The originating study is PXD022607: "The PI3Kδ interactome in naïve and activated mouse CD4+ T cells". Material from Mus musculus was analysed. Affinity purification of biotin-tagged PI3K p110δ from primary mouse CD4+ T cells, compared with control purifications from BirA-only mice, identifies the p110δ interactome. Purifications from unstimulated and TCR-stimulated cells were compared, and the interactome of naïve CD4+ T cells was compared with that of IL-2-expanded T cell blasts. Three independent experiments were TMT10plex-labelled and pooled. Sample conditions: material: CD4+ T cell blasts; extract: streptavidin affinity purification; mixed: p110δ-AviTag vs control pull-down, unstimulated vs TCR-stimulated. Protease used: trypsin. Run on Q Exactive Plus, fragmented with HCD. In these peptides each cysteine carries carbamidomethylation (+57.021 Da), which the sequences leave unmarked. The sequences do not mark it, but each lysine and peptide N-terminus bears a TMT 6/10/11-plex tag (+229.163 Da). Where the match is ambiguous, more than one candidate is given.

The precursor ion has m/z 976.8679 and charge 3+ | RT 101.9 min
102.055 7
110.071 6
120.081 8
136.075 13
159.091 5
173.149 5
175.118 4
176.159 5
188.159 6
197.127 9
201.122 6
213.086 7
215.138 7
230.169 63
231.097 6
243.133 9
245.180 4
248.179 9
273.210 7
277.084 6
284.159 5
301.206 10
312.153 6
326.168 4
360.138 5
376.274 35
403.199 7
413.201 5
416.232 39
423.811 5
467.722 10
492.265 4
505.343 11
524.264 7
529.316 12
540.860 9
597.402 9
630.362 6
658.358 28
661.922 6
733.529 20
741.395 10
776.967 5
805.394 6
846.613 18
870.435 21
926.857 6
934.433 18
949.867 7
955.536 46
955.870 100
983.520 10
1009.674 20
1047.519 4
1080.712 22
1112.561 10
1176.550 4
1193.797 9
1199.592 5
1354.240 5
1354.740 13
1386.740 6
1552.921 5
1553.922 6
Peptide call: ADLEM[+15.9949]Q[+0.9840]IESLTEELAYLKK (near certain)
Chemical formula: C122[13C]12H221N24[15N]3O42S
Theoretical neutral mass: 2927.6022 Da
Share of listed intensity explained: 76%
Bonds covered: 16 of 18
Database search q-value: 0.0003
Protein's organism: Homo sapiens
Neutral mass: 2927.582 Da
Order not fixed by the main ion series: S9-L10, T11-E12
Fragment ions:
- 102.055: imm E
- 136.075: imm Y
- 230.169: tag ion
- 273.210: a1
- 301.206: b1
- 360.138: int TEE
- 376.274: y1
- 416.232: b2
- 423.811: y3++
- 505.343: y4++
- 529.316: b3
- 540.860: y5++
- 597.402: y6++
- 630.362: a4
- 658.358: b4
- 661.922: y7++
- 733.529: y2
- 741.395: b5-CH4SO
- 776.967: y9++
- 805.394: b5
- 846.613: y3
- 870.435: b6-CH4SO
- 934.433: b6
- 955.536: precursor-CH4SO+++
- 955.870: precursor-CH4SO+++ iso1
- 983.520: b7-CH4SO
- 1009.674: y4
- 1047.519: b7
- 1080.712: y5
- 1112.561: b8-CH4SO
- 1176.550: b8
- 1193.797: y6
- 1199.592: b9-CH4SO
- 1552.921: y9
- 1553.922: y9 iso1